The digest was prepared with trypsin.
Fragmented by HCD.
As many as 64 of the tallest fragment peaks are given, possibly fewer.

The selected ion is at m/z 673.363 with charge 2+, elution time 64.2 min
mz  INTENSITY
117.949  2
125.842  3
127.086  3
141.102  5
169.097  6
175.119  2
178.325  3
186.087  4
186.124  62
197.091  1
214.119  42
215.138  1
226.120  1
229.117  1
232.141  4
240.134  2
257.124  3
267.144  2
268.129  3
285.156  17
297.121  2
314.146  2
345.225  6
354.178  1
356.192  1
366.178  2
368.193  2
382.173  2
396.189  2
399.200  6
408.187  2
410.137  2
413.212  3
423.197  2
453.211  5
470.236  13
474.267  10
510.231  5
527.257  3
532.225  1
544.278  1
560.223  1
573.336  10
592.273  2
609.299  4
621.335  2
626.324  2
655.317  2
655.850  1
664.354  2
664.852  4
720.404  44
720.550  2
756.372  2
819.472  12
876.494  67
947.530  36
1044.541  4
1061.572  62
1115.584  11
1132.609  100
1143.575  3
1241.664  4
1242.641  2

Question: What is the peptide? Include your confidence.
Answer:
1. NVANAGVFVELGR: very strong, 99%

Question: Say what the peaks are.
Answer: 175.119 [y1], 186.087 [int. AN], 186.124 [a2], 197.091 [b2-NH3], 214.119 [b2], 229.117 [int. VE], 232.141 [y2], 257.124 [int. ANA], 267.144 [b3-H2O], 268.129 [b3-NH3], 285.156 [b3], 314.146 [int. ANAG], 345.225 [y3], 356.192 [int. VANA], 382.173 [b4-NH3], 399.200 [b4], 453.211 [b5-NH3], 470.236 [b5], 474.267 [y4], 510.231 [b6-NH3], 527.257 [b6], 573.336 [y5], 609.299 [b7-NH3], 626.324 [b7], 664.354 [prec-H2O 2+], 664.852 [prec-NH3 2+], 720.404 [y6], 756.372 [b8-NH3], 819.472 [y7], 876.494 [y8], 947.530 [y9], 1044.541 [y10-NH3], 1061.572 [y10], 1115.584 [y11-NH3], 1132.609 [y11]

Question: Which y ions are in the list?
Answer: y1, y2, y3, y4, y5, y6, y7, y8, y9, y10 and y11.

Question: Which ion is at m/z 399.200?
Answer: m/z: 399.200 | Ion: b4 | Description: the first 4 residues (NVAN), charge 1+

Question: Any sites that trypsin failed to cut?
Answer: The peptide contains none.